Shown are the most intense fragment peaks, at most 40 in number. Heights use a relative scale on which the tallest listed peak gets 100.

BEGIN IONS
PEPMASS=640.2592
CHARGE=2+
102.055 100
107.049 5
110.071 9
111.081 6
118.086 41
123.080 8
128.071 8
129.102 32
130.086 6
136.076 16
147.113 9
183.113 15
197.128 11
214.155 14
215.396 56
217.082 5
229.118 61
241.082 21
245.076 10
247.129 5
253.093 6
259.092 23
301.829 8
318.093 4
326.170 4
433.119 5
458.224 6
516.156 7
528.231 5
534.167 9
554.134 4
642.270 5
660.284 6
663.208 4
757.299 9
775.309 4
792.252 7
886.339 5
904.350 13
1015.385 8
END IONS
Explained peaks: 118.086 is y1 +V | 247.129 is y2 +E | 458.224 is b4 | 660.284 is b6 +SD | 775.309 is b7 +D | 904.350 is b8 +E | 229.118 is y2-H2O | 326.170 is b3-NH3 | 528.231 is b5-NH3 | 642.270 is b6-H2O | 757.299 is b7-H2O | 886.339 is b8-H2O | 1015.385 is b9-H2O | 214.155 is a2 | 318.093 is int(DSD) | 433.119 is int(DSDD) | 102.055 is Imm-E
Ranked matches: {"QITDSDDEEEV": "99%"}
Elemental formula: C50H78N12O27 | Precursor error: -4.8 ppm | Species: Synechocystis sp. | Observed mass: 1278.504 Da

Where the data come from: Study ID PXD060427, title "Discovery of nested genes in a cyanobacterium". The sample material stems from Synechocystis sp. PCC 6803. Sample details: strain: PCC 6803 wild type; material: cells; genotype: wild type carrying rhamnose-inducible FLAG-tagged protein plasmid; medium: CD medium, high-density cultivation; time: 24 h after rhamnose induction; extract: anti-FLAG co-immunoprecipitation eluate. Cleavage enzyme: trypsin. Analysis was carried out on Q Exactive HF. Charge deconvolution was applied to those fragments whose charge was readable.